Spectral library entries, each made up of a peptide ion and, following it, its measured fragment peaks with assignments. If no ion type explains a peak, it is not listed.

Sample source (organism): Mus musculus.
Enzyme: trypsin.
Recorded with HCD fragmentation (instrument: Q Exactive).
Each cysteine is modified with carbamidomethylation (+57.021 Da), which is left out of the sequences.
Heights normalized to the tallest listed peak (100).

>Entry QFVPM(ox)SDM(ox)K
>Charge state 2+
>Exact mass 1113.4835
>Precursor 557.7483
#mz	RA	ion
84.045	14	imm. Q-NH3
84.081	22	imm. K-NH3
101.071	11	a_1
120.080	11	imm. F
129.102	25	y_1-H2O
130.086	10	y_1-NH3
147.112	14	y_1
230.148	20	y_2-CH4SO
245.094	10	int PM(ox)
248.138	55	a_2
258.123	55	b_2-H2O
276.133	40	b_2
294.147	38	y_2
338.651	19	y_6-CH4SO++
357.191	33	b_3-H2O
370.650	47	y_6++
375.200	22	b_3
447.154	24	int PM(ox)SD
496.206	15	y_4
548.743	14	parent-H2O++
676.295	100	y_6-CH4SO
740.291	66	y_6
775.359	16	y_7-CH4SO
839.361	10	y_7
Chance of being right: 99%

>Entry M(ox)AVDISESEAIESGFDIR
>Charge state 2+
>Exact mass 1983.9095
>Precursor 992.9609
#mz	RA	ion
191.084	25	a_2
219.079	40	b_2
288.202	90	y_2
318.147	64	b_3
433.174	59	b_4
694.350	52	y_6
823.396	44	y_7
1007.508	27	y_9
1136.564	39	y_10
1223.578	59	y_11
1352.630	43	y_12
1439.669	100	y_13
1552.737	38	y_14
1667.767	55	y_15
Chance of being right: 99%

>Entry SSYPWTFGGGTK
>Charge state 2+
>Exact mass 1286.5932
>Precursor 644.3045
#mz	RA	ion
120.081	6	imm. F
129.102	13	y_1-H2O
130.086	4	y_1-NH3
136.075	100	imm. Y
147.076	3	a_2
147.113	8	y_1
157.061	3	b_2-H2O
159.091	5	imm. W
175.071	5	b_2
256.144	12	int PW-CO
284.139	11	int PW
320.124	6	b_3-H2O
362.204	3	y_4
385.187	4	int PWT
419.225	11	y_5
466.735	6	y_9-H2O++
475.740	15	y_9++
566.294	12	y_6
667.341	29	y_7
853.420	20	y_8
950.472	29	y_9
Chance of being right: 99%

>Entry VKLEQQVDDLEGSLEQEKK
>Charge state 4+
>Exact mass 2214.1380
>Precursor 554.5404
#mz	RA	ion
159.076	48	int EG-CO
183.112	20	int SL-H2O
187.070	48	int EG
201.122	45	int SL
215.138	24	int LE-CO
229.118	16	int DL
231.061	24	int DD
240.096	27	int EQ-H2O
243.133	28	int LE
258.108	16	int EQ
258.144	20	y_4-NH3++
275.207	34	y_2
299.680	14	b_5++
330.128	20	int VDD
344.143	19	int DDL
404.247	13	y_3
459.746	20	y_8++
515.262	26	y_9-H2O++
524.269	16	y_9++
532.307	18	y_4
580.811	17	y_10++
638.321	17	y_11++
643.336	16	y_5-H2O
661.350	39	y_5
695.836	30	y_12++
726.412	34	b_6
774.433	24	y_6
861.465	23	y_7
918.487	100	y_8
1029.517	20	y_9-H2O
1047.529	59	y_9
Chance of being right: 99%

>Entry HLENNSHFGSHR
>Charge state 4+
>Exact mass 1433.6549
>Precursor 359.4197
#mz	RA	ion
102.055	5	imm. E
110.071	100	imm. H
112.087	4	imm. R-NH3
120.080	21	imm. F
156.592	8	y_2++
175.118	30	y_1
200.108	3	y_3++
207.087	3	int SH-H2O
223.154	21	a_2
225.097	9	int SH
247.457	3	y_6+++
251.149	31	b_2
257.139	4	int HF-CO
285.133	3	int HF
302.153	3	y_5++
312.176	10	y_2
362.181	17	b_3-H2O
370.682	10	y_6++
380.192	4	b_3
399.209	6	y_3
414.198	3	y_7++
456.230	26	y_4
494.234	5	b_4
603.298	28	y_5
608.276	3	b_5
Chance of being right: 99%